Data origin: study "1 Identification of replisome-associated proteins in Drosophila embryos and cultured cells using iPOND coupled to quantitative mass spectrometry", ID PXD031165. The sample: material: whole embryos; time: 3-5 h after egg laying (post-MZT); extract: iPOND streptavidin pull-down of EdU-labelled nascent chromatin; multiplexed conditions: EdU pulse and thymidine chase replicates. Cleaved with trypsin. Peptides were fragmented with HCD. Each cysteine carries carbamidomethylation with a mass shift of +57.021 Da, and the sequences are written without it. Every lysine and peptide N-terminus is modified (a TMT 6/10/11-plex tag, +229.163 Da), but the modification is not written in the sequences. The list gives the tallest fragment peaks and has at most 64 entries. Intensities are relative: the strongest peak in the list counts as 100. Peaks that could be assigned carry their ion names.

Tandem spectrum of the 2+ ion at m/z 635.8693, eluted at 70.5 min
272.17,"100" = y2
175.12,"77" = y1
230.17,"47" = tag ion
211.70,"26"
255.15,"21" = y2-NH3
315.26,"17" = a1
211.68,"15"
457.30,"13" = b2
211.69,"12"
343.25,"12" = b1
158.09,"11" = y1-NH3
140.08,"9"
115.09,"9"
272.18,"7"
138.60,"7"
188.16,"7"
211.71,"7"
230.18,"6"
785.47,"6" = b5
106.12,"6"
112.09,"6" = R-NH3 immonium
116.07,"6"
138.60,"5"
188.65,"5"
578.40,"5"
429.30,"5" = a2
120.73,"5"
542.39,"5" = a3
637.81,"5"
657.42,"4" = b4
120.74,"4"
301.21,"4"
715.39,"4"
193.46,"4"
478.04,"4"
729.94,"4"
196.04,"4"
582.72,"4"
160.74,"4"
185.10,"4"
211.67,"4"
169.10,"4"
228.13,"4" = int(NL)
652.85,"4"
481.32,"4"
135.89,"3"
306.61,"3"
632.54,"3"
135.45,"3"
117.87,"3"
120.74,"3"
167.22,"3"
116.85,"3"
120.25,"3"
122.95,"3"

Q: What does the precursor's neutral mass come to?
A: M = (m/z − 1.00728) × 2 = 1269.724 Da.

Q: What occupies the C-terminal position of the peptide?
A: It is arginine (R).

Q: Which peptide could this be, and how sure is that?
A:
  LNLSQVDPR, probability 0.99

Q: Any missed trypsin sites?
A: None were missed.